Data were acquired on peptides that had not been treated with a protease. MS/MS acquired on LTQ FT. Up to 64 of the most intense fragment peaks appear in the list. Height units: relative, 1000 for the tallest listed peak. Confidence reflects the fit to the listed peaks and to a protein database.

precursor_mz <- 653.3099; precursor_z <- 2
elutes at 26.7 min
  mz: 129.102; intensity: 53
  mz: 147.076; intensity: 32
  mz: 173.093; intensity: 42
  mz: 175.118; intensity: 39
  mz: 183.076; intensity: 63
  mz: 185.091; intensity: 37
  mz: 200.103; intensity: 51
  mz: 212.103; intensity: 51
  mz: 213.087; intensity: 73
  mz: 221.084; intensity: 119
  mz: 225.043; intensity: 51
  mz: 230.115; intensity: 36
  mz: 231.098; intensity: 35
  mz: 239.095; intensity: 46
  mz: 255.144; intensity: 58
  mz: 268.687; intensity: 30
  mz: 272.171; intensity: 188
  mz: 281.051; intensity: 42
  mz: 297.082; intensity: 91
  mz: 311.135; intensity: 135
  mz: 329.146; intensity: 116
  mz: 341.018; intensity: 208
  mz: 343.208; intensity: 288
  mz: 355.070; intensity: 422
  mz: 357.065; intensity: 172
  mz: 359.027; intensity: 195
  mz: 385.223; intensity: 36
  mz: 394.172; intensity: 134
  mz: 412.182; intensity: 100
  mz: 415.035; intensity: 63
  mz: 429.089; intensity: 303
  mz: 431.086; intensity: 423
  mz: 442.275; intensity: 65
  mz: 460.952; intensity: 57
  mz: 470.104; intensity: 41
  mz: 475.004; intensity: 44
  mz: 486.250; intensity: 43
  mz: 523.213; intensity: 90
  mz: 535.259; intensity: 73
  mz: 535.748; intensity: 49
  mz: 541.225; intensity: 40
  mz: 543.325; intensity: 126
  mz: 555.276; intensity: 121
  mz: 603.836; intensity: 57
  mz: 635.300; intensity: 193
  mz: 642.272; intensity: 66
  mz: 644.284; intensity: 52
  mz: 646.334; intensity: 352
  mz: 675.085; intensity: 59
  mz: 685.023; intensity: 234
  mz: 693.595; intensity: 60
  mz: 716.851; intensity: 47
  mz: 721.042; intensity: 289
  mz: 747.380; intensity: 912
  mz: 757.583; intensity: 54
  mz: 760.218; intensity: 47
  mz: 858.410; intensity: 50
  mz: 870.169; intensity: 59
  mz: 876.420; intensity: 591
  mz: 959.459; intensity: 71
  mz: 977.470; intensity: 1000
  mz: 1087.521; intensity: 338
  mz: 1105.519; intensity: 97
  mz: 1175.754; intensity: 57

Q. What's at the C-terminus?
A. Arginine (R)

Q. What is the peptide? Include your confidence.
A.
1) EAQTETCTVAPR [0.99]

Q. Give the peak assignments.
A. 173.093 [a2]; 175.118 [y1]; 183.076 [b2-H2O]; 200.103 [internal AQ]; 212.103 [internal QT-H2O]; 213.087 [internal TE-H2O]; 230.115 [internal QT]; 231.098 [internal TE]; 255.144 [y2-NH3]; 272.171 [y2]; 311.135 [b3-H2O]; 329.146 [b3]; 343.208 [y3]; 412.182 [b4-H2O]; 442.275 [y4]; 541.225 [b5-H2O]; 543.325 [y5]; 642.272 [b6-H2O]; 646.334 [y6]; 747.380 [y7]; 858.410 [y8-H2O]; 876.420 [y8]; 959.459 [y9-H2O]; 977.470 [y9]; 1087.521 [y10-H2O]; 1105.519 [y10]

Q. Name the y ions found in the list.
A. y1, y2, y3, y4, y5, y6, y7, y8, y9 and y10.